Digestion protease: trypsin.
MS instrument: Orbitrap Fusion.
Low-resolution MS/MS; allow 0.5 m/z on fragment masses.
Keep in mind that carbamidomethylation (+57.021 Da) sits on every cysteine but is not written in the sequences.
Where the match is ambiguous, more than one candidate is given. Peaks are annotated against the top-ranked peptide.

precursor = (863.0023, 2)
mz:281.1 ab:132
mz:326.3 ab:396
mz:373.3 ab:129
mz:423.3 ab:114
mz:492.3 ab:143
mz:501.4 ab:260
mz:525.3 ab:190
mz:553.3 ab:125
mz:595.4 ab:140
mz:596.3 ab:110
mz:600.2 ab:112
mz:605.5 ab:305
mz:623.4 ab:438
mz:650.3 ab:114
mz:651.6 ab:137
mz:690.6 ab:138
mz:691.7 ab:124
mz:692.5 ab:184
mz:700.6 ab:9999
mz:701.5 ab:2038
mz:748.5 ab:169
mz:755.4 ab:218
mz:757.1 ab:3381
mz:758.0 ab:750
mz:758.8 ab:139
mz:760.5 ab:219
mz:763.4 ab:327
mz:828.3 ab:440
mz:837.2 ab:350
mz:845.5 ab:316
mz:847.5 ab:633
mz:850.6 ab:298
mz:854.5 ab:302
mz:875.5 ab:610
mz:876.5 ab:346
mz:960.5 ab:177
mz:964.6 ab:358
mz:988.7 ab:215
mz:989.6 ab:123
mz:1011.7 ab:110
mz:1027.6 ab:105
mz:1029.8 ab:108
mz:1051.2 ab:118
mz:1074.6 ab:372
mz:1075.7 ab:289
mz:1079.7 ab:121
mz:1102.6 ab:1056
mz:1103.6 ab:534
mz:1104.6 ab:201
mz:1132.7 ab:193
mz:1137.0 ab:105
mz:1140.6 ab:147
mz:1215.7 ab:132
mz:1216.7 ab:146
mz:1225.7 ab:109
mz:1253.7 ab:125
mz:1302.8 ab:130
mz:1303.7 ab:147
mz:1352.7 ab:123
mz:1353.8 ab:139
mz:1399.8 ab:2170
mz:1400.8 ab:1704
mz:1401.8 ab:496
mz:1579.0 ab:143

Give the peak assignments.
700.6 y12++
757.1 y13++
1399.8 y12
1400.8 y12 isotope
1102.6 y9
875.5 y7
1103.6 y9 isotope
623.4 b6
326.3 b3
876.5 y7 isotope
605.5 b6-H2O
850.6 b8
501.4 y4
760.5 y6
988.7 y8
1579.0 b14
373.3 y3
1352.7 b12
989.6 y8 isotope

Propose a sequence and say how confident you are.
VLLPSINIS[Formyl]CVQLIK - high

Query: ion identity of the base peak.
The signal at m/z 700.6 corresponds to y12++, namely the last 12 residues (PSINISCVQLIK), charge 2+.

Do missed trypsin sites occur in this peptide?
Zero missed sites.

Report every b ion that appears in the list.
b3, b6, b8, b12 and b14.

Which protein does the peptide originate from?
SWI/SNF chromatin-remodeling complex subunit SWI1 (SWI1, P09547), residues 1232 to 1246.